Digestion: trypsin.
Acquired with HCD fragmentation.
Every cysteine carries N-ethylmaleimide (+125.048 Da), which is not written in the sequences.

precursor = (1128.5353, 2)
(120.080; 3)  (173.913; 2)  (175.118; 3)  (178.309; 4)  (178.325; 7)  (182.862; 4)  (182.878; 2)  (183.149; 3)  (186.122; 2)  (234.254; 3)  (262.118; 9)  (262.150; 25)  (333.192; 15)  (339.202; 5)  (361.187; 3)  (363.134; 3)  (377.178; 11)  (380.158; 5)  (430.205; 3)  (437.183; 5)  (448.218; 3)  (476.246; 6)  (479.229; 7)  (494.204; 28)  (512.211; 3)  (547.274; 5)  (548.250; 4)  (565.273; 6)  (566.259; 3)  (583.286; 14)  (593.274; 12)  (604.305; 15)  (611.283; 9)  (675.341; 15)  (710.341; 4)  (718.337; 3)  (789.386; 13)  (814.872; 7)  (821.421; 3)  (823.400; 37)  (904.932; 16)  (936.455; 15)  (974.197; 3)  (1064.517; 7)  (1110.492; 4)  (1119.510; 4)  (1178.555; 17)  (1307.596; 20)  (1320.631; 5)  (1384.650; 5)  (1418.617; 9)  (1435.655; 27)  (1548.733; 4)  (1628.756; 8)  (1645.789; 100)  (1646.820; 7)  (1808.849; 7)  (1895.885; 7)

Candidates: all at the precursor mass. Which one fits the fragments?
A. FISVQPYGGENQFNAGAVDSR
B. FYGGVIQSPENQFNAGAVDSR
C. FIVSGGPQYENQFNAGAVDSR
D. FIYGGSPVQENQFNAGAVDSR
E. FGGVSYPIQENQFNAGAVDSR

Which one? E, FGGVSYPIQENQFNAGAVDSR. Matched b and y ions by option: 13 for A, 13 for B, 13 for C, 16 for D and 25 for E.

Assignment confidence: 0.99
Assigned peaks:
175.118 y1
262.150 y2
377.178 y3
476.246 y4
604.305 y6
675.341 y7
789.386 y8
936.455 y9
1064.517 y10
1178.555 y11
1307.596 y12
1435.655 y13
718.337 y13++
1548.733 y14
1645.789 y15
823.400 y15++
1808.849 y16
904.932 y16++
1895.885 y17
262.118 b3
361.187 b4
448.218 b5
611.283 b6
821.421 b8
1320.631 b12
1418.617 y13-NH3
1628.756 y15-NH3
430.205 b5-H2O
593.274 b6-H2O
333.192 a4
583.286 a6
339.202 int PIQ
120.080 imm(F)